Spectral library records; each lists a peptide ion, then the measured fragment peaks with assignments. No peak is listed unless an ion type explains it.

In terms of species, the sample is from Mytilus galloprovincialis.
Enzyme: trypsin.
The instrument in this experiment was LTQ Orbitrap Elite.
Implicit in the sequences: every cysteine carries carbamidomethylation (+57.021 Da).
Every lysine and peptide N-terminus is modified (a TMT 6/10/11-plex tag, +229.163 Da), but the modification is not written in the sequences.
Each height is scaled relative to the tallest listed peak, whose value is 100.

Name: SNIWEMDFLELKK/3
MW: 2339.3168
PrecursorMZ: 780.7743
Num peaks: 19
120.080 15 F immonium
159.091 21 W immonium
230.169 100 tag ion
289.205 7 a1
317.200 19 b1
376.273 23 y1
403.245 8 a2
431.242 42 b2
516.331 38 a3
544.326 45 b3
702.406 7 a4
730.402 17 b4
733.526 13 y2
846.607 12 y3
859.446 26 b5
1105.517 23 b7
1235.791 6 y6
1252.567 7 b8
1494.688 9 b10
Certainty: almost certain, 99%

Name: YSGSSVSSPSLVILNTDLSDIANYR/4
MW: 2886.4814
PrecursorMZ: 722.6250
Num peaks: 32
157.097 13 int(SP-CO)
167.081 15 int(SP-H2O)
175.119 21 y1
185.092 22 int(SP)
201.123 19 int(SL)
216.098 12 int(NT)
230.169 27 tag ion
280.165 31 int(PSL-H2O)
298.175 30 int(PSL)
321.155 16 y2-NH3
393.233 12 b1
397.244 23 int(PSLV)
523.261 42 y4
537.286 20 b3
606.307 15 b4-H2O
624.318 42 b4
636.345 55 y5
683.355 37 a5
693.339 39 b5-H2O
711.349 100 b5
751.370 22 y6
782.423 19 a6
810.418 53 b6
838.401 62 y7
879.436 17 b7-H2O
897.454 27 b7
951.489 23 y8
984.479 34 b8
1066.508 22 y9
1167.557 13 y10
1281.596 25 y11
1394.673 15 y12
Certainty: almost certain, 99%